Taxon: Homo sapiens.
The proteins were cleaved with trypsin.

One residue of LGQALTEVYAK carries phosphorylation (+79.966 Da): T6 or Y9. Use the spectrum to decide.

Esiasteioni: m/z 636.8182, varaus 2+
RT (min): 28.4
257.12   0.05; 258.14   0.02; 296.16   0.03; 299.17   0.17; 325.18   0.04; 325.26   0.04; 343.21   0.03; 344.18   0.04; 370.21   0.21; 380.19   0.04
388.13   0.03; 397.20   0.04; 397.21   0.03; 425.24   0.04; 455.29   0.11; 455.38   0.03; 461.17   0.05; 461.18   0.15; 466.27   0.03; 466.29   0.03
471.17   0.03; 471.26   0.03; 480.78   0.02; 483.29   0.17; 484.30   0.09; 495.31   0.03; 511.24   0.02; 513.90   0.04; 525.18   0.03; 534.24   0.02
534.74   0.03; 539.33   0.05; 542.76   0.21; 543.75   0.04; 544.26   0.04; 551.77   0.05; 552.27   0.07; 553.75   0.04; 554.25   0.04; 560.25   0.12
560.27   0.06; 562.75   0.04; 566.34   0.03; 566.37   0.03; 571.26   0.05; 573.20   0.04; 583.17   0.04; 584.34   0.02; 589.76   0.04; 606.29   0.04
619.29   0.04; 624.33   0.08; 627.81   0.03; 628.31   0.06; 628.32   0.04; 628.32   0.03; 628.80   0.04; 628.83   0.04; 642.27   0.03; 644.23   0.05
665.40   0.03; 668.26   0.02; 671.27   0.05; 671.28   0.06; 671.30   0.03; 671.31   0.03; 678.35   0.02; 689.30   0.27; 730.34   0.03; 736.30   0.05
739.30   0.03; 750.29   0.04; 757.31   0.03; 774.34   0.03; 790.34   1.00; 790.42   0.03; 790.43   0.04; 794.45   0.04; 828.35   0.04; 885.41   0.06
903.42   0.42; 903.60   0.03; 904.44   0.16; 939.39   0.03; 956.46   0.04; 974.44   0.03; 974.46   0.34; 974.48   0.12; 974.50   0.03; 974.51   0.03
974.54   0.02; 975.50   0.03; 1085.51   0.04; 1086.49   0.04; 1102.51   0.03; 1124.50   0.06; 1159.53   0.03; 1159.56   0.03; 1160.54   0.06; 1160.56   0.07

Localization to Y9 is in line with y3 at 461.18, y4 at 560.25 and y5 at 689.30; localization to T6 is not. Y9 is the modified position, so the peptide reads LGQALTEVY[Phospho]AK.

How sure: 99%
Identified fragments: 461.18 (y3) | 560.25 (y4) | 689.30 (y5) | 790.34 (y6) | 903.42 (y7) | 974.46 (y8) | 1102.51 (y9) | 551.77 (y9^2+) | 1159.53 (y10) | 299.17 (b3) | 370.21 (b4) | 483.29 (b5) | 584.34 (b6) | 671.28 (y5-H2O) | 885.41 (y7-H2O) | 956.46 (y8-H2O) | 1085.51 (y9-NH3) | 542.76 (y9-H2O^2+) | 571.26 (y10-H2O^2+) | 466.27 (b5-NH3) | 566.34 (b6-H2O) | 794.45 (b8-H2O) | 627.81 (parent-H2O^2+) | 628.31 (parent-NH3^2+) | 257.12 (internal-GQA) | 344.18 (internal-LTE)